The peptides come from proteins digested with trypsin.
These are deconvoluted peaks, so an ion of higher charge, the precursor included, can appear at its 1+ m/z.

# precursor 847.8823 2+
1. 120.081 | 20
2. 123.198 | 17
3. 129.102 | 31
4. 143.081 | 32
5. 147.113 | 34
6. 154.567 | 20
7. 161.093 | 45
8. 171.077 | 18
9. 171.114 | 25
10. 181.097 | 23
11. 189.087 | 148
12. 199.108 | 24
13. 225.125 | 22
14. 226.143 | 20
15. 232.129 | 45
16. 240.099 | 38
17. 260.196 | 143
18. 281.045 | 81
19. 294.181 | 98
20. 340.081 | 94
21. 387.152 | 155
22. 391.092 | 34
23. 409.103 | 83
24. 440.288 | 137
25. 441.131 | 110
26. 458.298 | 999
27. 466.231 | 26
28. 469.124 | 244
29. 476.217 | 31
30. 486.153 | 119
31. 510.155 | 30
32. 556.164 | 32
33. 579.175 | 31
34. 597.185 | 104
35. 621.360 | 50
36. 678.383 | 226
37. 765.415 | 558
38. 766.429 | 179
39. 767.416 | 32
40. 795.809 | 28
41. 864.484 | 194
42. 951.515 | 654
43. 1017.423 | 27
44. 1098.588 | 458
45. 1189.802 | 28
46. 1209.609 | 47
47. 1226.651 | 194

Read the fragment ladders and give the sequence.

From precursor m/z 847.8823 and charge 2+, the neutral mass comes to 1693.750 Da.

Reading from the C-terminal end, the y series starts at water plus a proton (19.018):
y1 147.113: +128.095 = K
y2 260.196: +113.083 = L/I
y4 458.298: +198.102 = tentatively P + T, order unknown
y5 621.360: +163.062 = Y
y6 678.383: +57.023 = G
y7 765.415: +87.032 = S
y8 864.484: +99.069 = V
y9 951.515: +87.031 = S
y10 1098.588: +147.073 = F
y11 1226.651: +128.063 = Q
Intact peptide (MH+) less the final y ion: 468.11 = a gap of unknown composition

b series from the N-terminal end, starting value H+ (1.007):
b2 189.087: +188.080 = tentatively G + M, or S + T, order unknown
b3 340.081: +150.994 = C(+47.98)
b4 469.124: +129.043 = E
b5 597.185: +128.061 = Q

Partial sequence: [gap 188.080]C[Trioxidation]EQFSVSGY[gap 198.102]LK. L = Leu or Ile.

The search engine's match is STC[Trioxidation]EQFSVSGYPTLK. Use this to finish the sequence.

The gap of 188.080 is ST, calculated 188.080.
The gap of 198.102 is PT, calculated 198.100.
The peptide's calculated mass is 1693.751 Da.

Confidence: 90%
Identified fragments:
458.298 → y4
951.515 → y9
765.415 → y7
1098.588 → y10
469.124 → b4
678.383 → y6
864.484 → y8
1226.651 → y11
189.087 → b2
260.196 → y2
440.288 → y4-H2O
441.131 → a4
597.185 → b5
340.081 → b3
409.103 → C[Trioxidation]EQ internal
281.045 → C[Trioxidation]E internal
621.360 → y5
1209.609 → y11-NH3
161.093 → a2
147.113 → y1
391.092 → C[Trioxidation]EQ-H2O internal
129.102 → y1-H2O
579.175 → b5-H2O
171.114 → PT-CO internal
199.108 → PT internal
181.097 → PT-H2O internal
120.081 → immonium F
171.077 → b2-H2O